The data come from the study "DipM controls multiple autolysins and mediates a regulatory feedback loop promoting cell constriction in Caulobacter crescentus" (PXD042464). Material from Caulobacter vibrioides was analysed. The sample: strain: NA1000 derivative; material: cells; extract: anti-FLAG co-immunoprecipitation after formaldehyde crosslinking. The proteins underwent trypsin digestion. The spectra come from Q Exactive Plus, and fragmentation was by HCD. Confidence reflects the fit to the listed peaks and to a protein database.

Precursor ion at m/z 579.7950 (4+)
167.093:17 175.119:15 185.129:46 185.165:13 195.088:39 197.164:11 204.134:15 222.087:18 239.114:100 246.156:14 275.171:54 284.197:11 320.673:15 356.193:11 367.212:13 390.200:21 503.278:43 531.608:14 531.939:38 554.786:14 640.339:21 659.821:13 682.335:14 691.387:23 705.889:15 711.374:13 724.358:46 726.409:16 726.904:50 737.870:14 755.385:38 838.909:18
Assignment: THKIEDYRNFGIMAHIDAGK [almost certain, 99%]
Molecular formula: C102H158N30O30S; Calculated monoisotopic mass: 2315.1481 Da; Share of listed intensity explained: 49%; Bond coverage: 10 of 19; From protein: Elongation factor G (fusA, B8H414); Protein positions: 4-23; Protein's organism: Caulobacter vibrioides; Stretches of unproven order: T1-H2, I4-D6, Y7-I12, G19-K20
What each peak is: 204.134 y2 | 275.171 y3 | 390.200 y4 | 503.278 y5 | 640.339 y6 | 320.673 y6^2 | 711.374 y7 | 356.193 y7^2 | 531.608 y14^3 | 239.114 b2 | 367.212 b3 | 724.358 b6 | 737.870 b12^2 | 838.909 b14^2